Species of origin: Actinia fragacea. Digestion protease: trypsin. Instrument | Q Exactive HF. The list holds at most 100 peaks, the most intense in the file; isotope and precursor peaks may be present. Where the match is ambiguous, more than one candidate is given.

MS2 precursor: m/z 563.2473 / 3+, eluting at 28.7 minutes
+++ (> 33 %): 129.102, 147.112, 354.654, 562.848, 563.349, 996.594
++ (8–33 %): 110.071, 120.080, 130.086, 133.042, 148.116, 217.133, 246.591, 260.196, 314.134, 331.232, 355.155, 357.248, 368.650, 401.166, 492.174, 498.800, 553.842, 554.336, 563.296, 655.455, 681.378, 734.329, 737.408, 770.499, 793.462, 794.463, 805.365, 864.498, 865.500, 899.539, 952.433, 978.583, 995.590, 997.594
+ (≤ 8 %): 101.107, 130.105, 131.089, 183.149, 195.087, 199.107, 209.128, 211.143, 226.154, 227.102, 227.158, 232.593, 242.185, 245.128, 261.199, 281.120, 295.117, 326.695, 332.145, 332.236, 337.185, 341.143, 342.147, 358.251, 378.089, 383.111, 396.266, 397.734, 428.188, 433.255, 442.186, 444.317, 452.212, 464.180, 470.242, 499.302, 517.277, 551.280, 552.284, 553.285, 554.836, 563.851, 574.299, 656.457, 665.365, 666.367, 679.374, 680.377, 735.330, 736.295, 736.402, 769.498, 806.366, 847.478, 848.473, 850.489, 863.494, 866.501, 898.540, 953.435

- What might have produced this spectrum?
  {"HGHC[+57.0215]PFFAC[+57.0215]GC[+57.0215]PLK": "very high"}

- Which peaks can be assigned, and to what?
  147.112 = y1, 129.102 = y1-H2O, 357.248 = y3, 492.174 = b4, 130.086 = y1-NH3, 120.080 = immonium F, 805.365 = y7, 260.196 = y2, 952.433 = y8, 368.650 = b6++, 734.329 = y6, 314.134 = b3-H2O, 246.591 = b4++, 110.071 = immonium H, 133.042 = immonium C(cam), 148.116 = y1 isotope, 295.117 = b5++, 442.186 = b7++, 130.105 = y1-H2O isotope, 574.299 = y5, 736.295 = b6, 332.145 = b3, 101.107 = immonium K, 953.435 = y8 isotope, 195.087 = b2, 261.199 = y2 isotope, 806.366 = y7 isotope, 735.330 = y6 isotope, 358.251 = y3 isotope, 131.089 = y1-NH3 isotope, 464.180 = a4, 242.185 = y2-H2O, 517.277 = y4, 378.089 = internal C[+57.0215]GC[+57.0215]
Probably co-isolated: KPENPLIAIK, charge 2, m/z 561.85; its peaks: 226.154 = b2, 331.232 = y3, 444.317 = y4, 679.374 = b6, 863.494 = b8